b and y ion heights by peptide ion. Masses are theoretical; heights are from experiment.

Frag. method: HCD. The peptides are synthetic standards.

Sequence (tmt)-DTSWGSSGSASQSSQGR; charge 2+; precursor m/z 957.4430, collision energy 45
175.119 380 y1
232.140 120 y2
345.197 999 b1
360.199 100 y3
446.245 370 b2
447.231 90 y4
533.277 400 b3
534.263 150 y5
719.356 190 b4
749.354 50 y7
776.378 190 b5
820.391 50 y8
863.410 100 b6
950.442 70 b7
964.444 60 y10
1007.463 80 b8
1051.476 70 y11
1094.495 120 b9
1138.508 100 y12
1165.532 40 b10
1195.530 140 y13
1569.689 60 y16

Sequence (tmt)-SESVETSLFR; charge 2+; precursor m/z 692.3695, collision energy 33
175.119 999 y1
317.202 270 b1
322.187 100 y2
435.271 70 y3
446.245 400 b2
522.303 70 y4
533.277 200 b3
623.351 509 y5
632.345 250 b4
752.394 100 y6
761.388 470 b5
851.462 60 y7
862.436 130 b6
938.494 210 y8
949.468 270 b7
1062.552 190 b8
1067.537 100 y9
1209.620 130 b9

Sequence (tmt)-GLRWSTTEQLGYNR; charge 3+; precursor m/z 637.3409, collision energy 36
175.119 639 y1
278.692 330 b3^2
287.192 60 b1
289.162 110 y2
371.732 50 b4^2
400.276 80 b2
415.248 70 b5^2
452.225 80 y3
465.772 50 b6^2
509.247 689 y4
516.295 110 b7^2
556.377 30 b3
580.817 689 b8^2
622.331 500 y5
644.846 999 b9^2
701.388 210 b10^2
729.899 689 b11^2
742.456 30 b4
750.389 400 y6
811.430 100 b12^2
868.452 190 b13^2
879.432 270 y7
980.480 170 y8
1081.527 80 y9
1160.626 50 b8
1168.559 60 y10
1354.639 70 y11

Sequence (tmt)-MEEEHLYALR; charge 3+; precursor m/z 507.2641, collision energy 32
175.119 180 y1
288.203 40 y2
359.240 170 y3
361.211 50 b1
386.727 210 y6^2
443.202 879 b5^2
451.248 60 y7^2
490.253 140 b2
499.744 160 b6^2
515.769 30 y8^2
522.303 999 y4
580.291 20 y9^2
581.276 70 b7^2
616.795 70 b8^2
619.296 330 b3
635.388 729 y5
673.337 10 b9^2
748.339 869 b4
772.446 70 y6
885.397 90 b5
901.489 10 y7
1030.532 20 y8

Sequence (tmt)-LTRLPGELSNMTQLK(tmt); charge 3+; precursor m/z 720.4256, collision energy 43
300.705 300 b3^2
343.254 330 b1
357.247 20 b4^2
376.276 999 y1
405.774 20 b5^2
425.257 10 y5^2
434.284 50 b6^2
444.302 100 b2
489.360 519 y2
498.806 410 b7^2
555.348 110 b8^2
598.864 160 b9^2
600.403 290 b3
617.418 210 y3
655.885 340 b10^2
713.487 30 b4
718.466 220 y4
721.405 60 b11^2
771.929 40 b12^2
780.437 30 y12^2
835.958 20 b13^2
849.507 60 y5
867.561 20 b6
963.549 30 y6
996.604 110 b7
1050.582 20 y7
1109.688 20 b8
1196.720 20 b9
1310.763 50 b10

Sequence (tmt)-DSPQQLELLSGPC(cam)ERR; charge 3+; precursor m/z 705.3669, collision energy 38
166.114 639 y2^2
175.119 779 y1
230.635 30 y3^2
331.220 300 y2
345.197 500 b1
359.177 140 y5^2
387.687 200 y6^2
431.203 220 y7^2
432.229 999 b2
460.263 30 y3
487.745 170 y8^2
529.282 60 b3
544.287 480 y9^2
608.809 70 y10^2
657.341 979 b4
665.351 120 y11^2
717.346 60 y5
729.380 70 y12^2
774.368 110 y6
785.399 999 b5
841.936 180 y14^2
861.400 200 y7
885.452 609 y15^2
898.483 210 b6
970.491 90 b15^2
974.484 90 y8
1027.526 539 b7
1087.568 40 y9
1140.610 150 b8

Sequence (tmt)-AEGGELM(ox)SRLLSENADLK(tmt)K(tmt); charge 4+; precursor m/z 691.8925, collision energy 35
301.207 111 b1
367.270 37 y2^2
376.276 185 y1
423.812 999 y3^2
430.250 92 b2
481.326 55 y4^2
487.271 19 b3
516.845 55 y5^2
544.293 55 b4
573.866 111 y6^2
582.361 92 y11^3
588.798 37 b9^2
611.372 92 y12^3
638.387 55 y7^2
645.340 111 b10^2
660.383 37 y13^3
673.335 351 b5
681.903 278 y8^2
698.078 37 y14^3
701.882 19 b11^2
733.534 37 y2
738.445 166 y9^2
786.419 185 b6
794.987 166 y10^2
809.919 19 b13^2
822.121 19 y18^3
846.618 19 y3
933.455 19 b7
959.973 148 b16^2
1195.144 130 b18^2

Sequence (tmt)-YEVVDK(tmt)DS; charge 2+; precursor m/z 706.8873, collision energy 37
393.234 390 b1
522.276 879 b2
578.335 919 y3
596.853 150 b6^2
621.345 509 b3
654.366 999 b7^2
693.362 400 y4
720.413 310 b4
792.430 380 y5
835.440 799 b5
891.498 310 y6
1020.541 280 y7

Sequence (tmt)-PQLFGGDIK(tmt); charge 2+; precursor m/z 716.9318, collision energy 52
327.223 50 b1
376.276 410 y1
455.282 999 b2
489.360 300 y2
568.366 170 b3
604.387 20 y3
661.408 20 y4
715.434 50 b4
718.430 60 y5
772.456 20 b5
829.477 20 b6
865.498 30 y6
944.504 40 b7

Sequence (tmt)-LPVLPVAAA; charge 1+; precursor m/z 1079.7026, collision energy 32
232.129 20 y3
343.254 829 b1
428.250 290 y5
440.307 100 b2
539.375 639 b3
541.334 70 y6
652.460 999 b4
737.456 90 y8
749.512 30 b5
848.581 110 b6
919.618 100 b7
990.655 50 b8